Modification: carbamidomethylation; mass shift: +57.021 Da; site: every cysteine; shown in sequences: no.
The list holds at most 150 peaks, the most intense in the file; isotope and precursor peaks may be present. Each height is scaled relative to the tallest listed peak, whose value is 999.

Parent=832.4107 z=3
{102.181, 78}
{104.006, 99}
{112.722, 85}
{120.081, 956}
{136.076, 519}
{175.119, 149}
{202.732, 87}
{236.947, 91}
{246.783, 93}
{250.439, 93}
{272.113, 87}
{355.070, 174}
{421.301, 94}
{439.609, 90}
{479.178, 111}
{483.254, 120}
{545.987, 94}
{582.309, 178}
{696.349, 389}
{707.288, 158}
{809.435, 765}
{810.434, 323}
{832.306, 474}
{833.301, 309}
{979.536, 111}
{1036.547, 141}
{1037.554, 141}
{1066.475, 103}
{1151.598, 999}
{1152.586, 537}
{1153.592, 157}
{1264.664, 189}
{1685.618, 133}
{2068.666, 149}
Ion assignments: 175.12: y1 | 582.31: y4 | 696.35: y5 | 809.44: y6 | 979.54: y8 | 1036.55: y9 | 1151.60: y10 | 1264.66: y11 | 479.18: b4 | 707.29: b6 | 1066.48: b9-H2O | 120.08: Imm-F | 136.08: Imm-Y | 810.43: y6 13C | 1037.55: y9 13C
Candidate: FDTDVELTYFLN[+0.9840]GGILNYMIR
Assignment confidence: high
Could also be: none
Mods: deamidation on N12; Molecular formula: C115H171N25O35S; Explained intensity: 63%; Bond coverage: 10 of 20; Neutral mass: 2494.210 Da; Residues the ladder does not order: F1-D4, V5-E6, L7-F10, G14-I15, Y18-I20

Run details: Source species: Homo sapiens. Sample conditions: method: PRM, Q Exactive, gel band 75-150 kDa. Proteins were proteolysed with trypsin. These are HCD spectra.